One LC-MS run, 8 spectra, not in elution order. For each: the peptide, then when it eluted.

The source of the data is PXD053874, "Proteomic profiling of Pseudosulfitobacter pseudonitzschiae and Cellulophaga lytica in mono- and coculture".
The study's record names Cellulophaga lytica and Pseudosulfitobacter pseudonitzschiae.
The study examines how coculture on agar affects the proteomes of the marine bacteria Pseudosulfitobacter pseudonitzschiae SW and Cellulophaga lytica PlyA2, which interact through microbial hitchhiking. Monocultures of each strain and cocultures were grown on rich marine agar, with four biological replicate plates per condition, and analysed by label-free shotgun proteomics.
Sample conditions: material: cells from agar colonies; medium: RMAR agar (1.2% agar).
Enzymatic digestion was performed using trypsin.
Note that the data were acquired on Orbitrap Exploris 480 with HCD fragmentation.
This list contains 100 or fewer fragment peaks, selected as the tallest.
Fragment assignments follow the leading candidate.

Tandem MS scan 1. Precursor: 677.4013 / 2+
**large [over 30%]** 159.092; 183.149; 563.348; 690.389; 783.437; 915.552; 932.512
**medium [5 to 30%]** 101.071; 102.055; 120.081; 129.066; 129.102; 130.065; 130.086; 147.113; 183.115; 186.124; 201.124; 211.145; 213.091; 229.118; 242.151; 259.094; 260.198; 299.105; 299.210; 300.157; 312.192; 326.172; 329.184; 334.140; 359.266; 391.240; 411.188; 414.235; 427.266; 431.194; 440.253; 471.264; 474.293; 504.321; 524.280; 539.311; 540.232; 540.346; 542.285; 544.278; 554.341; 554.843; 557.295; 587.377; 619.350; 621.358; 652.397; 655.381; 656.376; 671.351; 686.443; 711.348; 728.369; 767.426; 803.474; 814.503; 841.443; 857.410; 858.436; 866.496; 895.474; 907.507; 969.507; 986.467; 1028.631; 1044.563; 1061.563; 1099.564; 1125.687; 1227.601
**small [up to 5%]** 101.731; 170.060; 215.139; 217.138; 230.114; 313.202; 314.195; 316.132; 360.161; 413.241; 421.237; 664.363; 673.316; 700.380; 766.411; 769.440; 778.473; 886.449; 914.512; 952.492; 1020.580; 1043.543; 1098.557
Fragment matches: 147.11 (y1) | 260.20 (y2) | 359.27 (y3) | 474.29 (y4) | 587.38 (y5) | 686.44 (y6) | 814.50 (y7) | 915.55 (y8) | 1028.63 (y9) | 1125.69 (y10) | 563.35 (y10(2+)) | 229.12 (b2) | 326.17 (b3) | 767.43 (b7) | 129.10 (y1-18) | 130.09 (y1-17) | 554.34 (y10-18(2+)) | 201.12 (a2) | 312.19 (internal PIT) | 329.18 (internal TQV) | 440.25 (internal PITQ) | 101.07 (imm. Q) | 554.84 (y10-18(2+)+i)
Best candidate: IDPITQVLDVIK
Conf.: fairly high
Close rivals: nothing close
Probably mixed in: GAIGKLDQWEELADIMLK/3 at m/z 677.36, with 129.07 (b2) | 242.15 (b3) | 391.24 (y3) | 427.27 (b5) | 504.32 (y4) | 540.35 (b6) | 619.35 (y5) | 655.38 (b7) | 690.39 (y6) | 783.44 (b8) | 803.47 (y7) | 932.51 (y8) | 1098.56 (b10) | 1227.60 (b11)
Elution time: 50.1 minutes

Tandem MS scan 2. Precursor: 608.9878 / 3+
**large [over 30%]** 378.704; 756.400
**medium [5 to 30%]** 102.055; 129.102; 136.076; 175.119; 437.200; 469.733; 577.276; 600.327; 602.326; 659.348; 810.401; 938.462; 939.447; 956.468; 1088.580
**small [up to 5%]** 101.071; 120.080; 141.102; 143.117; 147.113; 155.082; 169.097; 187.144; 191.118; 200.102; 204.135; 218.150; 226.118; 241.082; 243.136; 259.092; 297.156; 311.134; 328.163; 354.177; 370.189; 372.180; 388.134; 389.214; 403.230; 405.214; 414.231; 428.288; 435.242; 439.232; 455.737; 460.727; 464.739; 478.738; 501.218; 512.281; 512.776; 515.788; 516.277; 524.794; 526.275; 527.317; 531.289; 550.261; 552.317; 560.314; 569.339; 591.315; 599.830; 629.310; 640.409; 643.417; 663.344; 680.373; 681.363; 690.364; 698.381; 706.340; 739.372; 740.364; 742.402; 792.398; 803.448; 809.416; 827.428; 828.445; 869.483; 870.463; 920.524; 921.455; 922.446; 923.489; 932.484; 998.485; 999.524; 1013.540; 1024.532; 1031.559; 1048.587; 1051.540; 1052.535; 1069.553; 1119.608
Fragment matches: 175.12 (y1) | 403.23 (y3) | 531.29 (y4) | 602.33 (y5) | 659.35 (y6) | 756.40 (y7) | 378.70 (y7(2+)) | 869.48 (y8) | 435.24 (y8(2+)) | 200.10 (b2) | 328.16 (b3) | 569.34 (b5) | 698.38 (b6) | 827.43 (b7) | 956.47 (b8) | 478.74 (b8(2+)) | 1069.55 (b9) | 739.37 (y7-17) | 370.19 (y7-17(2+)) | 311.13 (b3-17) | 439.23 (b4-17) | 552.32 (b5-17) | 680.37 (b6-18) | 681.36 (b6-17) | 809.42 (b7-18) | 810.40 (b7-17) | 405.21 (b7-18(2+)) | 938.46 (b8-18) | 939.45 (b8-17) | 469.73 (b8-18(2+)) | 1051.54 (b9-18) | 1052.54 (b9-17) | 526.28 (b9-18(2+)) | 101.07 (a1) | 155.08 (internal PG) | 226.12 (internal PGA) | 241.08 (internal EE-18) | 243.14 (internal IE) | 259.09 (internal EE) | 354.18 (internal PGAQ) | 388.13 (internal EEE) | 501.22 (internal IEEE) | 102.06 (imm. E)
Best candidate: QAQKIEEEIPGAQVER
Conf.: high
Close rivals: nothing close
Probably mixed in: KGVEIIGMGQGK/2 at m/z 608.84, with 147.11 (y1) | 204.14 (y2) | 389.21 (y4) | 414.23 (b4) | 527.32 (b5) | 577.28 (y6) | 690.36 (y7) | 803.45 (y8) | 932.48 (y9) | 1013.54 (b10) | 1031.56 (y10) | 1088.58 (y11)
Elution time: 20.6 minutes

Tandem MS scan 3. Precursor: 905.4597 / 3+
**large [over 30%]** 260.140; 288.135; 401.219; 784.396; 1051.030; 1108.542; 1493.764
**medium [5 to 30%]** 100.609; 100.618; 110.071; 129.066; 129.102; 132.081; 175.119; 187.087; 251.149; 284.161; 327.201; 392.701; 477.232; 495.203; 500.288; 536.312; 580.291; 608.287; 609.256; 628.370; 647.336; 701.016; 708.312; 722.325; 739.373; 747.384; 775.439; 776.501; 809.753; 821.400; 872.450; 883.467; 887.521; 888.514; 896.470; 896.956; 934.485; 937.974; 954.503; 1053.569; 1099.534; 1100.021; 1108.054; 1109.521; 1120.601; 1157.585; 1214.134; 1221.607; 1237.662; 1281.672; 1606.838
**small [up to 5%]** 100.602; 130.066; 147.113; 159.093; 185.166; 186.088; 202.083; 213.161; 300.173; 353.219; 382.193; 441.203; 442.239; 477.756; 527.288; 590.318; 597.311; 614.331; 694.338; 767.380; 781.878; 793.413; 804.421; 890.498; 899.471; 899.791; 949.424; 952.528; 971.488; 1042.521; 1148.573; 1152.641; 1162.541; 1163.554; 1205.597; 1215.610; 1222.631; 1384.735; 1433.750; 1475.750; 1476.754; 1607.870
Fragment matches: 147.11 (y1) | 477.23 (y4) | 590.32 (y5) | 647.34 (y6) | 784.40 (y7) | 392.70 (y7(2+)) | 883.47 (y8) | 442.24 (y8(2+)) | 954.50 (y9) | 477.76 (y9(2+)) | 1053.57 (y10) | 527.29 (y10(2+)) | 1152.64 (y11) | 1281.67 (y12) | 1493.76 (y14) | 747.38 (y14(2+)) | 1606.84 (y15) | 872.45 (y16(2+)) | 937.97 (y17(2+)) | 1051.03 (y19(2+)) | 1108.05 (y20(2+)) | 1157.59 (y21(2+)) | 1214.13 (y22(2+)) | 809.75 (y22(3+)) | 288.14 (b2) | 401.22 (b3) | 500.29 (b4) | 614.33 (b5) | 1108.54 (b9) | 1221.61 (b10) | 781.88 (b13(2+)) | 129.10 (y1-18) | 130.07 (y2-17(2+)) | 187.09 (y3-17(2+)) | 767.38 (y7-17) | 1475.75 (y14-18) | 1476.75 (y14-17) | 1042.52 (y19-17(2+)) | 1099.53 (y20-17(2+)) | 1148.57 (y21-18(2+)) | 1205.60 (y22-17(2+)) | 597.31 (b5-17) | 260.14 (a2) | 899.79 (p-17(3+)) | 185.17 (internal LV-28) | 202.08 (internal SN) | 213.16 (internal LV) | 251.15 (internal HI) | 300.17 (internal WL) | 327.20 (internal LVN) | 382.19 (internal MHI) | 441.20 (internal PDEV) | 495.20 (internal PEMH) | 608.29 (internal PEMHI) | 110.07 (imm. H) | 159.09 (imm. W)
Best candidate: TWLVNPEMHIPDEVVAVHGISNEK
Conf.: high
Close rivals: nothing close
Elution time: 35.5 minutes

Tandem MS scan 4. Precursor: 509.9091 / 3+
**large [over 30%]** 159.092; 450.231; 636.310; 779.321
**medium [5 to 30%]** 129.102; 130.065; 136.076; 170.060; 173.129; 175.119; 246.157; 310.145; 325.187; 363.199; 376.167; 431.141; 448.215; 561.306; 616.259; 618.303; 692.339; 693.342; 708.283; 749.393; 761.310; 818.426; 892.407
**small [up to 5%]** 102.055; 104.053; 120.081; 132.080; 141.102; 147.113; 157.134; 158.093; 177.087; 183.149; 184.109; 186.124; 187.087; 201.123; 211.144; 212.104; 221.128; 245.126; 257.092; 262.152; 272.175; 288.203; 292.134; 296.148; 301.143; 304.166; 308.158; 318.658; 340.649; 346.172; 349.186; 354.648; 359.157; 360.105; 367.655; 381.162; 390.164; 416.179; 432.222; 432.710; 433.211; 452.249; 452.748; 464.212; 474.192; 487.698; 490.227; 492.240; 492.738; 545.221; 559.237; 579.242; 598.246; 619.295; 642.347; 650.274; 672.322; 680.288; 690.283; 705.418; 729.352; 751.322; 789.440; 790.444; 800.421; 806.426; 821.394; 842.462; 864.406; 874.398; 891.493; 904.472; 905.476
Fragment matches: 175.12 (y1) | 262.15 (y2) | 363.20 (y3) | 450.23 (y4) | 636.31 (y5) | 318.66 (y5(2+)) | 749.39 (y6) | 349.19 (b3) | 464.21 (b4) | 579.24 (b5) | 708.28 (b6) | 354.65 (b6(2+)) | 779.32 (b7) | 390.16 (b7(2+)) | 892.41 (b8) | 158.09 (y1-17) | 245.13 (y2-17) | 346.17 (y3-17) | 432.22 (y4-18) | 618.30 (y5-18) | 310.15 (y5-17(2+)) | 761.31 (b7-18) | 381.16 (b7-18(2+)) | 874.40 (b8-18) | 680.29 (a6) | 751.32 (a7) | 864.41 (a8) | 186.12 (internal GK) | 359.16 (internal KDD) | 360.11 (internal DDE) | 416.18 (internal GKDD) | 431.14 (internal DDEA) | 102.06 (imm. E) | 136.08 (imm. Y) | 159.09 (imm. W)
Best candidate: YGKDDEAIWSTSR
Conf.: high
Close rivals: nothing close
Elution time: 22.1 minutes

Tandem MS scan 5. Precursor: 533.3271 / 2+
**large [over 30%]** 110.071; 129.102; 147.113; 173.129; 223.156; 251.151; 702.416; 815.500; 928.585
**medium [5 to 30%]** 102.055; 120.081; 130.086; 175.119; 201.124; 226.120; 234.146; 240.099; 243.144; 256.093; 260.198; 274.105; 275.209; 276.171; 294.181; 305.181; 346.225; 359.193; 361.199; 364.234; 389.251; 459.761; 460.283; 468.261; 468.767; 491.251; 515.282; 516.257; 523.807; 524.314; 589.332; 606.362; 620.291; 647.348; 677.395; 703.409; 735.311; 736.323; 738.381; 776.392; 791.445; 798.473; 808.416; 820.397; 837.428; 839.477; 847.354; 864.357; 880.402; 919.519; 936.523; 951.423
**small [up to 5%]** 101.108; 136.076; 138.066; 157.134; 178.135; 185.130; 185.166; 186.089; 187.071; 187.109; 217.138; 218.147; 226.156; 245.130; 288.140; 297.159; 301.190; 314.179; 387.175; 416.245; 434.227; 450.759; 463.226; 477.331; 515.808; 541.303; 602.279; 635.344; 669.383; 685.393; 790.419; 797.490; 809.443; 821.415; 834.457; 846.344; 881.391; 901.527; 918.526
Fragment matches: 147.11 (y1) | 275.21 (y2) | 389.25 (y3) | 589.33 (y5) | 702.42 (y6) | 815.50 (y7) | 928.59 (y8) | 251.15 (b2) | 364.23 (b3) | 606.36 (b5) | 677.40 (b6) | 791.45 (b7) | 129.10 (y1-18) | 130.09 (y1-17) | 685.39 (y6-17) | 797.49 (y7-18) | 798.47 (y7-17) | 346.23 (b3-18) | 901.53 (b8-18) | 223.16 (a2) | 524.31 (p-18(2+)) | 186.09 (internal AN) | 243.14 (internal NK) | 101.11 (imm. K) | 102.06 (imm. E) | 110.07 (imm. H)
Best candidate: HLILEANKK
Conf.: high
Close rivals: nothing close
Probably mixed in: SLEDADEASK/2 at m/z 532.74, with 201.12 (b2) | 234.15 (y2) | 305.18 (y3) | 434.23 (y4) | 620.29 (y6) | 735.31 (y7) | 864.36 (y8)
Elution time: 10.2 minutes

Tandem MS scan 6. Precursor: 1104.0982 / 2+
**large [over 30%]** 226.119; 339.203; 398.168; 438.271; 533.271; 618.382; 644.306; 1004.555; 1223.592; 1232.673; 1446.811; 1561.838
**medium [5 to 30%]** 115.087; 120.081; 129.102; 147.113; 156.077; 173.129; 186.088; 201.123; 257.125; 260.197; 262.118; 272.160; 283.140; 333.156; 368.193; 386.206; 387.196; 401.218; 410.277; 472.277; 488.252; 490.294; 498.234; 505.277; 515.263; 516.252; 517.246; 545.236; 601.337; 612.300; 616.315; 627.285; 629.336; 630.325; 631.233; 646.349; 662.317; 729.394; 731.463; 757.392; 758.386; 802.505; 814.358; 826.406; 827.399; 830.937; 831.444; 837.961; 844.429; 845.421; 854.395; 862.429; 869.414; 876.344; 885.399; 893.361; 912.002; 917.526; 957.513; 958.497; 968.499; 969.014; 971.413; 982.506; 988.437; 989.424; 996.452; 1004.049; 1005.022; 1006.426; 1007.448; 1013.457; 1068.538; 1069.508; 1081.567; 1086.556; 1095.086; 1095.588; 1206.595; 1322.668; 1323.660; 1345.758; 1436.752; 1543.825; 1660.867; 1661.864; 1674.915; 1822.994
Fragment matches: 147.11 (y1) | 260.20 (y2) | 490.29 (y4) | 618.38 (y5) | 731.46 (y6) | 802.51 (y7) | 917.53 (y8) | 1004.56 (y9) | 1232.67 (y11) | 1345.76 (y12) | 1446.81 (y13) | 1561.84 (y14) | 1674.92 (y15) | 837.96 (y15(2+)) | 1004.05 (y18(2+)) | 201.12 (b2) | 272.16 (b3) | 386.21 (b4) | 533.27 (b5) | 646.35 (b6) | 862.43 (b8) | 129.10 (y1-18) | 472.28 (y4-18) | 1543.83 (y14-18) | 368.19 (b4-18) | 515.26 (b5-18) | 516.25 (b5-17) | 629.34 (b6-17) | 844.43 (b8-18) | 957.51 (b9-18) | 958.50 (b9-17) | 1086.56 (b10-18) | 173.13 (a2) | 505.28 (a5) | 1095.09 (p-18(2+)) | 1095.59 (p-17(2+)) | 186.09 (internal AN) | 262.12 (internal NF) | 333.16 (internal ANF) | 120.08 (imm. F)
Best candidate: SIANFIDTLEVSDAIKTELK
Conf.: high
Close rivals: nothing close
Probably mixed in: TNENGDYVLPGQDFVPQIVPLQAGEEELTH/3 at m/z 1103.87, with 156.08 (y1) | 257.13 (y2) | 631.23 (b6) | 814.36 (y7) | 885.40 (y8) | 893.36 (b8) | 1013.46 (y9) | 1223.59 (y11)
Elution time: 46.4 minutes

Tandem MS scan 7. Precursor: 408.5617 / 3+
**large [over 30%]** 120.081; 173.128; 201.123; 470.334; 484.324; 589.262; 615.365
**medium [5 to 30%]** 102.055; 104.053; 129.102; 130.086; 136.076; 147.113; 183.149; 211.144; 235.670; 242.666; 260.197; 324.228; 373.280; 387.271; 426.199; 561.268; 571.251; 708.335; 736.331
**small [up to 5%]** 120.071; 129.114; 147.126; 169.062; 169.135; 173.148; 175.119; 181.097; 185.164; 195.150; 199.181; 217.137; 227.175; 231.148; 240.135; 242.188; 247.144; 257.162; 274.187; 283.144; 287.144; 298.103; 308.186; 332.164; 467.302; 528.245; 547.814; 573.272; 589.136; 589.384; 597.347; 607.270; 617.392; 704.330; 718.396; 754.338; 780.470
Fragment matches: 147.11 (y1) | 260.20 (y2) | 373.28 (y3) | 470.33 (y4) | 235.67 (y4(2+)) | 780.47 (y6) | 547.81 (y9(2+)) | 607.27 (b5) | 754.34 (b6) | 426.20 (b7(2+)) | 129.10 (y1-18) | 130.09 (y1-17) | 242.19 (y2-18) | 169.06 (b2-18) | 298.10 (b3-18) | 589.26 (b5-18) | 736.33 (b6-18) | 102.06 (a1) | 183.15 (internal PL-28) | 199.18 (internal LI-28) | 211.14 (internal PL) | 227.18 (internal LI) | 324.23 (internal PLI) | 120.08 (imm. F) | 136.08 (imm. Y)
Best candidate: EGEKYFPLIK
Conf.: high
Close rivals: nothing close
Elution time: 28.5 minutes

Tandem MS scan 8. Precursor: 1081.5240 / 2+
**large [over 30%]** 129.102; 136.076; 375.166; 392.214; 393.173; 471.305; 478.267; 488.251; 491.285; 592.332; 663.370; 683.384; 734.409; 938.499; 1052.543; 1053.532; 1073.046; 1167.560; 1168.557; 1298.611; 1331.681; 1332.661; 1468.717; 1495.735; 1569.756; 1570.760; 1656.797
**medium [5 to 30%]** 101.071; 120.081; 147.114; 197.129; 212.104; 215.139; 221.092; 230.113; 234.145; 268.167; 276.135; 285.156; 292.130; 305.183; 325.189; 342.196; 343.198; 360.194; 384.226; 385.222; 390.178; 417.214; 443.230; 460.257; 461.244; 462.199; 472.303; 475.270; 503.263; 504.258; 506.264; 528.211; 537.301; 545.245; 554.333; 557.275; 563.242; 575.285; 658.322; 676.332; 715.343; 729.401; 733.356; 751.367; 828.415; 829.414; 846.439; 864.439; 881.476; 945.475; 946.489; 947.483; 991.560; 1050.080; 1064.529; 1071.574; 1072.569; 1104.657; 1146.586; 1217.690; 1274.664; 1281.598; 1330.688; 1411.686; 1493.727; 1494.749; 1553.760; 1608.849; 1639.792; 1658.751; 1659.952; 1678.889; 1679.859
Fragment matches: 147.11 (y1) | 234.15 (y2) | 305.18 (y3) | 392.21 (y4) | 491.29 (y5) | 592.33 (y6) | 663.37 (y7) | 734.41 (y8) | 881.48 (y9) | 938.50 (y10) | 1052.54 (y11) | 1167.56 (y12) | 1298.61 (y13) | 1411.69 (y14) | 1468.72 (y15) | 1569.76 (y16) | 1656.80 (y17) | 221.09 (b2) | 292.13 (b3) | 393.17 (b4) | 506.26 (b5) | 751.37 (b8) | 864.44 (b9) | 1281.60 (b13) | 129.10 (y1-18) | 375.17 (b4-18) | 488.25 (b5-18) | 575.29 (b6-18) | 676.33 (b7-18) | 733.36 (b8-18) | 846.44 (b9-18) | 478.27 (a5) | 197.13 (internal TL-18) | 212.10 (internal GAT-18) | 215.14 (internal TL) | 230.11 (internal GAT) | 276.14 (internal GFA) | 343.20 (internal GATL) | 390.18 (internal NGFA) | 120.08 (imm. F) | 136.08 (imm. Y) | 1168.56 (y12+i) | 1570.76 (y16+i)
Best candidate: YGATLSTGLMDNGFAATVSASK
Conf.: high
Close rivals: nothing close
Probably mixed in: GLNVVAIYGGASITDQANQIR/2 at m/z 1080.58, with 285.16 (b3) | 384.23 (b4) | 554.33 (b6) | 729.40 (y6) | 945.48 (y8)
Elution time: 36.1 minutes